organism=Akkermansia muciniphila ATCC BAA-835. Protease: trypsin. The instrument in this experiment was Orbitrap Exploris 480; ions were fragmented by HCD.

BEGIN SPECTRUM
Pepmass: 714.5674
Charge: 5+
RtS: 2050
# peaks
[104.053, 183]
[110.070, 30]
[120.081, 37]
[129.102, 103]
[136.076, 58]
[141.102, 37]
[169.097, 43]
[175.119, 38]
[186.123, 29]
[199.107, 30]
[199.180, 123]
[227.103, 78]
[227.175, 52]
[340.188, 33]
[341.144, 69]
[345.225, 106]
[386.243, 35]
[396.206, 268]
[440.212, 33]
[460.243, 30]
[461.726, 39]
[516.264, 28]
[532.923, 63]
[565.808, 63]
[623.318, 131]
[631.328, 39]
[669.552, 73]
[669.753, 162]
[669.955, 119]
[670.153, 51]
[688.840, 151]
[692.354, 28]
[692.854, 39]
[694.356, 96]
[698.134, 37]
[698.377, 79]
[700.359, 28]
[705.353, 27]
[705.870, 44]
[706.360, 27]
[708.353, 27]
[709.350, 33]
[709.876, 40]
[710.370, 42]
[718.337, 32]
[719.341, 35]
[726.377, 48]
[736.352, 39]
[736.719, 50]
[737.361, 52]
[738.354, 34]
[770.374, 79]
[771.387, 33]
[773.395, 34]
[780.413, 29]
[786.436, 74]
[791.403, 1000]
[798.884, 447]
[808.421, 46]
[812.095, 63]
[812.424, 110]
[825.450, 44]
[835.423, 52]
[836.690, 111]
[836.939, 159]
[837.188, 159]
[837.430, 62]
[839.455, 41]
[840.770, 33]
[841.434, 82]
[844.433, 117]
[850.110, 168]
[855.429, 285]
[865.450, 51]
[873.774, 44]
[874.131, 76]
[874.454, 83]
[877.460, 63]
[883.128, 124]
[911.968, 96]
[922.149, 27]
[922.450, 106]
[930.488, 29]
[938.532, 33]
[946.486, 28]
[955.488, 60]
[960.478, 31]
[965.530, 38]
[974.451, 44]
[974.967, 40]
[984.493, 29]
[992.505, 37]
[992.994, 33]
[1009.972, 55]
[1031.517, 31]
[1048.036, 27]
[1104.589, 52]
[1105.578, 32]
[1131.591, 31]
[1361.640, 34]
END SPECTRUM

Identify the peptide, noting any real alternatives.
RAVLTHLSHDMDYGILSGKLPENVMPAYDGLR (99%)

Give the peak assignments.
imm(M) (104.053), imm(H) (110.070), imm(Y) (136.076), int PA-CO (141.102), int PA (169.097), y1 (175.119), int GK (186.123), int PE-CO (199.107), int IL-CO (199.180), int PE (227.103), int IL (227.175), int LPE (340.188), int PEN (341.144), y3 (345.225), int LSGK (386.243), y7 2+ (396.206), int PENV (440.212), y8 2+ (461.726), b14 3+ (532.923), b10 2+ (565.808), y5 (623.318), b11 2+ (631.328), b12 2+ (688.840), y6 (694.356), b20 3+ (736.719), b13 2+ (770.374), y7-H2O (773.395), y7 (791.403), b14 2+ (798.884), b22 3+ (812.095), b22 3+ iso1 (812.424), b23 3+ (850.110), b15 2+ (855.429), b24 3+ (883.128), b16 2+ (911.968), y8 (922.450), y17 2+ (930.488), b17-H2O 2+ (946.486), b17 2+ (955.488), b19 2+ (1048.036), b20 2+ (1104.589), y12 (1361.640)

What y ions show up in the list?
y1, y3, y5, y6, y7, y8, y12 and y17.

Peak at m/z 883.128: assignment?
The peak at m/z 883.128 belongs to b24 3+, i.e. the first 24 residues (RAVLTHLSHDMDYGILSGKLPENV), charge 3+.

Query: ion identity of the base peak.
For m/z 791.403, the assignment is y7: the last 7 residues (PAYDGLR), charge 1+.

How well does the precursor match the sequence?
Against the calculated m/z of 714.5666, the error is +1.1 ppm.